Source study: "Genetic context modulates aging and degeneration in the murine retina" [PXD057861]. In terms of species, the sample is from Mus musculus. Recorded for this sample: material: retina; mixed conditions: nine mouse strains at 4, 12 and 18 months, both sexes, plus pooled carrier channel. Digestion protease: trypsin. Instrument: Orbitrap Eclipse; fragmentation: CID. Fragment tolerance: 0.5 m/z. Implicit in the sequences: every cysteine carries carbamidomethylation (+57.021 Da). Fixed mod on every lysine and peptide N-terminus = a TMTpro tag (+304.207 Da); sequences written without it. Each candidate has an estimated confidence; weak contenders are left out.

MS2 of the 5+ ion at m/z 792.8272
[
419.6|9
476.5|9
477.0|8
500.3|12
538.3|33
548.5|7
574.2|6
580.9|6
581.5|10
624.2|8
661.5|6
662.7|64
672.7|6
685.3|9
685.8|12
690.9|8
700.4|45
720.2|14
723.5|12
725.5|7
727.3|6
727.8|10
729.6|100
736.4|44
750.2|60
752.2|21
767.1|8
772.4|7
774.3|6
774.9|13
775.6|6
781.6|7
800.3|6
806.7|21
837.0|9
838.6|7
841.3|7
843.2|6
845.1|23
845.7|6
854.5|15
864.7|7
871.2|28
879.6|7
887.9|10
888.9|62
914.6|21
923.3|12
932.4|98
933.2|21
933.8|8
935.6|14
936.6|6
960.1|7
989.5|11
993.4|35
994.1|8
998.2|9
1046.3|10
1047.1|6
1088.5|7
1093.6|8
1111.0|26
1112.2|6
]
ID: AFAMIIDKLEEDISSSMTNSTAASRPPVTLR
Estimated probability: 90%
Monoisotopic mass: 3959.0993 Da; Matched intensity: 35%; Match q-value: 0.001; From protein: Poly(rC)-binding protein 2 (Pcbp2, Q61990); Position in protein: 71-101; Order not fixed by the main ion series: A1-M4, I5-K8, S16-T18, N19-R31
Peak annotations: y13++ 685.3, b4+ 725.5, b8++ 750.2, b9++ 806.7, y16++ 845.1, b10++ 871.2, y17++ 888.9, y18++ 932.4, b11++ 935.6, b12++ 993.4, y20++ 1046.3, y21++ 1111.0